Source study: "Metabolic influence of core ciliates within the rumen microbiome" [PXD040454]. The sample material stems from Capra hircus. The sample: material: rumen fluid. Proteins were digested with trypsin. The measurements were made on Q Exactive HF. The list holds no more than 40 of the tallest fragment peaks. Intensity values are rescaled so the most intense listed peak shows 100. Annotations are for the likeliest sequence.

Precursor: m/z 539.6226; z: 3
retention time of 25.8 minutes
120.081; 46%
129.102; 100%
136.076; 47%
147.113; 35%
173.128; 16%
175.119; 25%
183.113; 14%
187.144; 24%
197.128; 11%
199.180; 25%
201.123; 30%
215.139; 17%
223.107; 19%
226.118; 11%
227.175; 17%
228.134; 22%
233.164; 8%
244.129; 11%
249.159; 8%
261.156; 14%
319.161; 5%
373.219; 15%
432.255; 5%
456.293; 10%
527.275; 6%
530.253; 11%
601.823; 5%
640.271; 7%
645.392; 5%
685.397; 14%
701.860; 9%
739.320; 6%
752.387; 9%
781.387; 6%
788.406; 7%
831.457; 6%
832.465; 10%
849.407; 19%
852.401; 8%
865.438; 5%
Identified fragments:
147.113 y1
261.156 y2
645.392 y6
831.457 y8
601.823 y11²⁺
701.860 y13²⁺
752.387 y14²⁺
215.139 b2
129.102 y1-H2O
244.129 y2-NH3
197.128 b2-H2O
187.144 a2
Proposed peptide: LTAEDKQDALSALNK
Assignment confidence: 99%
Modifications: none; Elemental formula: C68H117N19O26; Precursor mass error: +2.6 ppm; Share of listed intensity explained: 37%; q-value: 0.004; Protein's organism: Capra hircus; Order not fixed by the main ion series: A3-E4, D5-Q7, D8-A9, L10-L13